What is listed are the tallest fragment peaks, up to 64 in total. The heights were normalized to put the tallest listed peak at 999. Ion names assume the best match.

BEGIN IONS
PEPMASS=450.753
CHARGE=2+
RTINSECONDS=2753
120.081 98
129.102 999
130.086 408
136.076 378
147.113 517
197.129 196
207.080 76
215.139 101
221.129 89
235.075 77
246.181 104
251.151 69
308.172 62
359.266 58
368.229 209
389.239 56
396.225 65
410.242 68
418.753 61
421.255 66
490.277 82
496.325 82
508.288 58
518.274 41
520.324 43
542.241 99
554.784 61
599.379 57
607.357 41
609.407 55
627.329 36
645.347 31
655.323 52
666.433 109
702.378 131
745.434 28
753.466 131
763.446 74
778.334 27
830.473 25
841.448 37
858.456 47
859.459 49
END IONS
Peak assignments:
m/z 147.113: y1
m/z 246.181: y2
m/z 359.266: y3
m/z 496.325: y4
m/z 609.407: y5
m/z 666.433: y6
m/z 753.466: y7
m/z 235.075: b2
m/z 542.241: b5
m/z 655.323: b6
m/z 129.102: y1-H2O
m/z 130.086: y1-NH3
m/z 368.229: y7-H2O++
m/z 207.080: a2
m/z 627.329: a6
m/z 418.753: precursor-CH4SO++
m/z 308.172: int GLH
m/z 421.255: int GLHL
Ranking: {"M[Oxidation]SGLHLVK": "99%"}
Modifications: oxidation on M1
Chemical formula: C39H69N11O11S
Calculated monoisotopic mass: 899.4899 Da
Intensity explained: 62%
Bond coverage: 7 of 7
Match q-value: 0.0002
Residues whose order the peaks leave open: none

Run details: Taxon: Homo sapiens. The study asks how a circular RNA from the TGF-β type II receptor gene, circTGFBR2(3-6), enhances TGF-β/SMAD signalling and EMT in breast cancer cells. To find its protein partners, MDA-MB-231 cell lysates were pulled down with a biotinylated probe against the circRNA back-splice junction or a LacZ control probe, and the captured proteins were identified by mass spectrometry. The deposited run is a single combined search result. Sample conditions: strain: MDA-MB-231; material: cell lysate; extract: RNA pull-down with biotinylated antisense probe, on-bead tryptic digest. The enzyme used for digestion was trypsin. Fragment spectra were generated by HCD and measured on Orbitrap Exploris 480.